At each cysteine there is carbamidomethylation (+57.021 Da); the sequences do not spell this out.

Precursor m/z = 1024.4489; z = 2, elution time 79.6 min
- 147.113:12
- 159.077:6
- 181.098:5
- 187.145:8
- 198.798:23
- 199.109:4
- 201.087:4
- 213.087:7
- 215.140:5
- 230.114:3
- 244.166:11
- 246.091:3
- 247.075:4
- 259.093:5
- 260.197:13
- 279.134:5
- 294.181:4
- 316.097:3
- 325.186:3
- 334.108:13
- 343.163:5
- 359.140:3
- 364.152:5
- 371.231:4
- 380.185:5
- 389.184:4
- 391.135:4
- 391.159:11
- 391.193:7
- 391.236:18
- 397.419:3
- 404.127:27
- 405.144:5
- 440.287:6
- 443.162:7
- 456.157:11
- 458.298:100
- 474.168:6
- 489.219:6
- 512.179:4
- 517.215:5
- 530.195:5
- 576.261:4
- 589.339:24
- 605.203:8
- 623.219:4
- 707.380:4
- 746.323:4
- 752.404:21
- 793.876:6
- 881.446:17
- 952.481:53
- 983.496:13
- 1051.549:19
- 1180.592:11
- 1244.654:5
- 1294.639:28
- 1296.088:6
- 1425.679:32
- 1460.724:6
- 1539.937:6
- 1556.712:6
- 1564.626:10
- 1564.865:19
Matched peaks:
* 147.113 = y1
* 159.077 = b2
* 181.098 = internal PT-H2O
* 187.145 = internal TI-CO
* 199.109 = internal PT
* 201.087 = internal AE
* 215.140 = internal TI
* 246.091 = internal MN
* 247.075 = internal MD
* 260.197 = y2
* 316.097 = internal MDS-H2O
* 334.108 = internal MDS
* 343.163 = internal NEV
* 364.152 = internal AEY
* 405.144 = b4
* 440.287 = y4-H2O
* 458.298 = y4
* 474.168 = b5-H2O
* 589.339 = y5
* 605.203 = b6-H2O
* 623.219 = b6
* 752.404 = y6
* 881.446 = y7
* 952.481 = y8
* 1051.549 = y9
* 1180.592 = y10
* 1294.639 = y11
* 1425.679 = y12
* 1556.712 = y13
Peptide: SAMDSMMNEVAEYMPTIK (0.99)
Modified residues: none; Monoisotopic mass: 2046.8771 Da; Precursor mass error: +3.0 ppm; Share of listed intensity explained: 62%; Backbone bonds with an ion: 14 of 17; Protein match: TraB family protein (FUT82_12285, A0A0B7GS19)

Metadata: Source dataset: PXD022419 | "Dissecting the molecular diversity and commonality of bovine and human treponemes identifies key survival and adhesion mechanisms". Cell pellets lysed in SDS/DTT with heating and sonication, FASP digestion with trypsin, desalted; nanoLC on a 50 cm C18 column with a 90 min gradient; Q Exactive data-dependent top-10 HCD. Sample conditions: organism: Treponema phagedenis; material: cell pellet. The peptides result from digestion with trypsin. Instrument | Q Exactive.